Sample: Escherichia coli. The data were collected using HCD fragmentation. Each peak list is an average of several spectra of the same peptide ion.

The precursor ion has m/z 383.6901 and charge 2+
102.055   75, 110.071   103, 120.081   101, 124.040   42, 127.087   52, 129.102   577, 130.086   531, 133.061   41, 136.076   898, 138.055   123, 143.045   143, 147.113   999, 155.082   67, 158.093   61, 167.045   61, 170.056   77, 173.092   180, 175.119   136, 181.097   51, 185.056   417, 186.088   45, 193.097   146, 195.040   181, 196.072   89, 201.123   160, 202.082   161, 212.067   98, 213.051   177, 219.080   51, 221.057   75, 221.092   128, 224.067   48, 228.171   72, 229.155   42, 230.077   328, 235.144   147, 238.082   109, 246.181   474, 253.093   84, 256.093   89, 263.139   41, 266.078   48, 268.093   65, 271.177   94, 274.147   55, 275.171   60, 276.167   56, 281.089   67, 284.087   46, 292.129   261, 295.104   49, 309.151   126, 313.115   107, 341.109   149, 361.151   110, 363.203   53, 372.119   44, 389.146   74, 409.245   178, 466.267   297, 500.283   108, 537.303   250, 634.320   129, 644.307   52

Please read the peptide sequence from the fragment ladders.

A precursor at m/z 383.6901 with charge 2+ means a neutral mass of 765.366 Da.

y ions read from the C-terminal end; the starting point is water plus a proton (19.018):
y1 147.113: +128.095 = K
y2 246.181: +99.068 = V
y3 409.245: +163.064 = Y
y4 466.267: +57.022 = G
y5 537.303: +71.036 = A
Going from the last y ion to the whole peptide (MH+): 229.07 = a mass that would fit D + N

Putting the steps together: {229.07}AGYVK. This is not a full sequence.

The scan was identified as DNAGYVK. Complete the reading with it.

229.07 = DN (calculated 229.070)
Total: 765.366 Da calculated, 765.366 Da from the precursor.

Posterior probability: 99%
Peak identities: 147.113 = y1, 136.076 = Imm-Y, 129.102 = y1-18, 130.086 = y1-17, 246.181 = y2, 230.077 = b2, 466.267 = y4, 292.129 = int AGY, 537.303 = y5, 409.245 = y3, 213.051 = b2-17, 202.082 = a2, 341.109 = b4-17, 235.144 = int YV-28, 193.097 = int GY-28, 634.320 = y6-17, 221.092 = int GY, 212.067 = b2-18, 228.171 = y2-18, 158.093 = int NA-28, 284.087 = b3-17, 186.088 = int NA, 229.155 = y2-17, 263.139 = int YV